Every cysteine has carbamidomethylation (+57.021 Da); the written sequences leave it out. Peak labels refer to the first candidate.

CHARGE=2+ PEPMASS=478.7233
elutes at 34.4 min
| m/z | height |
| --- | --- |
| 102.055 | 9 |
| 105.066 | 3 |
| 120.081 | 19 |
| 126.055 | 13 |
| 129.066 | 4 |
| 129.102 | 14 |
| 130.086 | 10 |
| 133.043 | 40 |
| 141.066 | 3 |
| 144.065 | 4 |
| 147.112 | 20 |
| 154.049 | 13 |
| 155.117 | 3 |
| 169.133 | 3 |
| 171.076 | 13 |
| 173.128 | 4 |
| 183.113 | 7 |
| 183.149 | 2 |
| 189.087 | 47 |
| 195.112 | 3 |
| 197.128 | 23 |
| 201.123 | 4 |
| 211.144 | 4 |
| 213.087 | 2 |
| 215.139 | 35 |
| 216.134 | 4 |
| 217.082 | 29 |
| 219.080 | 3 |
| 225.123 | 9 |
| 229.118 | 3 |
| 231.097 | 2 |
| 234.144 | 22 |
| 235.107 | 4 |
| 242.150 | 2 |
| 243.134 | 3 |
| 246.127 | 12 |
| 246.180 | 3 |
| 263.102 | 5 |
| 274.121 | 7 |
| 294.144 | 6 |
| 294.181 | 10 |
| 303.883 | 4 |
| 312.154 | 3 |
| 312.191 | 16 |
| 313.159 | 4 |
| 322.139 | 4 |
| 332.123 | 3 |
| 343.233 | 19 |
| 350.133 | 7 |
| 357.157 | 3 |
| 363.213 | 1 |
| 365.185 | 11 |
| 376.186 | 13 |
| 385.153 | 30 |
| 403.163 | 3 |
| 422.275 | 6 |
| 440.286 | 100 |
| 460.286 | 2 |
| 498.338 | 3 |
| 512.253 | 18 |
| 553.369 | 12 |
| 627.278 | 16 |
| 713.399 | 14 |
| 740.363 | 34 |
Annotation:
147.112,y_1
234.144,y_2
365.185,y_3
512.253,y_4
627.278,y_5
740.363,y_6
217.082,b_2
129.102,y_1-H2O
130.086,y_1-NH3
216.134,y_2-H2O
312.154,b_3-H2O
189.087,a_2
376.186,internal LDF
102.055,Imm-E
120.081,Imm-F
What it could be:
  SELDFMSK, near certain, 99%
Modifications: none; Monoisotopic mass: 955.4321 Da; Mass error: -0.0 ppm; Bonds covered: 6 of 7; Organism: Homo sapiens; Observed mass: 955.432 Da; Stretches of unproven order: S1-E2
Further peaks fit a co-eluting peptide: ELCLPPVK [z=2] - b_2 243.134, y_2 246.180, y_3 343.233, b_3 403.163, y_4 440.286, y_5 553.369, y_6 713.399

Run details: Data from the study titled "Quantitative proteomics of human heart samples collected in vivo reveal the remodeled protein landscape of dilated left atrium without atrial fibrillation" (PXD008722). The sample derives from Homo sapiens. Conditions of this sample: material: right atrium biopsy; clinical group: mitral valve regurgitation; fraction: 11. Enzyme used for proteolysis: trypsin. Mass spectrometer: Q Exactive. Fragmentation method: HCD.